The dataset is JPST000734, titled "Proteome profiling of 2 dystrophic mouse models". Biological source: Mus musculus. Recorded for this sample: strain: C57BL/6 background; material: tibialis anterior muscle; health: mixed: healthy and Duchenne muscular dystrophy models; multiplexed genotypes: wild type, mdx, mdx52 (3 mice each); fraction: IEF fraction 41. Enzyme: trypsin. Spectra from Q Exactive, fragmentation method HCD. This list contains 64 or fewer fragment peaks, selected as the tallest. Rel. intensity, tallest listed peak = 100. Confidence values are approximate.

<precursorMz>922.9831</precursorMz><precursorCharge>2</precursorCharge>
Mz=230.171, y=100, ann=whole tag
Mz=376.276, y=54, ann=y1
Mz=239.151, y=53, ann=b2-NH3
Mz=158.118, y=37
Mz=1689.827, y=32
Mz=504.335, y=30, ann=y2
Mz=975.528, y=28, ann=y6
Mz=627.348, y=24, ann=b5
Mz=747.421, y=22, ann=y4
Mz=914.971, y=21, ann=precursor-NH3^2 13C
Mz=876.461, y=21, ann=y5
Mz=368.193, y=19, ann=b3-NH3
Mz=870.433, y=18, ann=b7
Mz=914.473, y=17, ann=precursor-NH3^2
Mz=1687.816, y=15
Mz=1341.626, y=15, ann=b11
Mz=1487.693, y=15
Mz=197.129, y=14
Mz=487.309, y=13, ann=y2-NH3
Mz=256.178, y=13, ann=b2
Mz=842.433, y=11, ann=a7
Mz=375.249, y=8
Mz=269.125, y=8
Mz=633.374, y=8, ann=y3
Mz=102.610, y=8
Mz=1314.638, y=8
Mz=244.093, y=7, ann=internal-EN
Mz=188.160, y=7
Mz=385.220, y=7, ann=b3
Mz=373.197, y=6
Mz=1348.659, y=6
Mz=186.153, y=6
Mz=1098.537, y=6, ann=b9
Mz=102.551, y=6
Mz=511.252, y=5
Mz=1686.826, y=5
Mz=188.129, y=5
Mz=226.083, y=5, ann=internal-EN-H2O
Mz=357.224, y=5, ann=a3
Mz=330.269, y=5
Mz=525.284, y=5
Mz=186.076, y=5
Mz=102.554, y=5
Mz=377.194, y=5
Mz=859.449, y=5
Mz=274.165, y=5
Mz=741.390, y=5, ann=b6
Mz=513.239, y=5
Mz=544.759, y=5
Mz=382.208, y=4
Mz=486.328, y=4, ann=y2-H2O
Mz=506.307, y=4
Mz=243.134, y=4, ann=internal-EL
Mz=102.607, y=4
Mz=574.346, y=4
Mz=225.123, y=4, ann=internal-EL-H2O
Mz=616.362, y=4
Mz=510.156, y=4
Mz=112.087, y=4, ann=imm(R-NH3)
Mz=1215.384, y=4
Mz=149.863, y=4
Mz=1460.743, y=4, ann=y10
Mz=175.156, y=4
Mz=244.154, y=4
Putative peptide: VRELENEVENEQK(tmt)
Confidence in the match: 0.99
Calculated monoisotopic mass: 1843.9479 Da; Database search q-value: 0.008; Organism: Mus musculus; Measured neutral mass: 1843.952 Da